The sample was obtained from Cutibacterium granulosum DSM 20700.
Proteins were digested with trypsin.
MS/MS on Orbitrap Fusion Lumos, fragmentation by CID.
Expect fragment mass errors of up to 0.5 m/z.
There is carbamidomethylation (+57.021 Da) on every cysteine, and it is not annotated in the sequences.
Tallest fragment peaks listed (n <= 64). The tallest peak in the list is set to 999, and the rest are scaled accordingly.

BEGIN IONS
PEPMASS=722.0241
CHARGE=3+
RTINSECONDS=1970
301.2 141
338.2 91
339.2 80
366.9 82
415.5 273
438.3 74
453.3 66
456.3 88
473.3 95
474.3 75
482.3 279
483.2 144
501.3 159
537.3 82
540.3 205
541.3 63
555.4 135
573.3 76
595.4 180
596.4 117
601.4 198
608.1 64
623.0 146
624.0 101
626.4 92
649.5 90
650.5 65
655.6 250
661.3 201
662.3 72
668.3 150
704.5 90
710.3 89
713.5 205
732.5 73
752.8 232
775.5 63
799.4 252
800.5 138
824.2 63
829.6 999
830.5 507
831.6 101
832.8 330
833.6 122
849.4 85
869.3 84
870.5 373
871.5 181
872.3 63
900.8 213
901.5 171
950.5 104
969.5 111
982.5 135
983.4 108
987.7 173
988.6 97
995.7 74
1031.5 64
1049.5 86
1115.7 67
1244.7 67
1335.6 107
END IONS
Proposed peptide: SIYHCGMTVQSAPHLGHIR (confidence 99%)
Modified residues: only the fixed ones | Monoisotopic mass: 2163.0466 Da | Bond coverage: 13 of 18 | Protein's organism: Cutibacterium granulosum | Measured neutral mass: 2163.050 Da | Specificity: one end was not made by the enzyme | Stretches of unproven order: S1-I2, Y3-H4, G6-M7, S11-A12, H17-I18
Fragment matches:
  366.9 y(6)++ or y(10)-H2O+++
  415.5 y(7)++
  473.3 a(4)
  482.3 y(4)
  501.3 b(4)
  555.4 y(15)+++
  595.4 y(5)
  608.1 y(11)++
  655.6 y(17)+++
  661.3 b(5)
  662.3 b(5) isotope
  668.3 b(12)++
  732.5 y(6)
  752.8 y(14)++
  829.6 y(7)
  830.5 y(7) isotope
  832.8 y(15)++
  849.4 b(7)
  870.5 b(16)++
  950.5 b(8)
  982.5 y(17)++
  987.7 y(9)
  988.6 y(9) isotope
  995.7 b(18)++
  1031.5 b(9)-H2O
  1049.5 b(9)
  1115.7 y(10)
  1335.6 b(12)